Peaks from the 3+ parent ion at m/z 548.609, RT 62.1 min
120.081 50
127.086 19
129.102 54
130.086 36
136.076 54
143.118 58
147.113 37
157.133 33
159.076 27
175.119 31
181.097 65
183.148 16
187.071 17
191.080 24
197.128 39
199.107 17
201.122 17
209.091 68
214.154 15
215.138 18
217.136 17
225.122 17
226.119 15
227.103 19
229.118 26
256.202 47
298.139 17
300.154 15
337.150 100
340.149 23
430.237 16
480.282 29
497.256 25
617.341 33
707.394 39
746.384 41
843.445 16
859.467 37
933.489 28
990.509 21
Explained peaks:
mz,ion
337.150,b3-18
209.091,b2-18
136.076,Y immonium
129.102,y1-18
746.384,y6
147.113,y1
859.467,y7
130.086,y1-17
617.341,y5
480.282,y4
990.509,y8
227.103,b2
199.107,a2
430.237,y7^2+
300.154,int LDA
Top candidate: EPQLDAMLEHYGIK 99%
Mods: none | Monoisotopic mass: 1642.8025 Da | Backbone bonds with an ion: 7 of 13 | Source protein: Oligopeptidase A (prlC, P27298) | Protein's organism: Escherichia coli | Observed mass: 1642.805 Da | Order taken from the database: E1-P2, Q3-A6, Y11-I13

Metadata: The origin of the sample is Escherichia coli. The proteins were cleaved with trypsin. Acquisition: HCD on Q Exactive.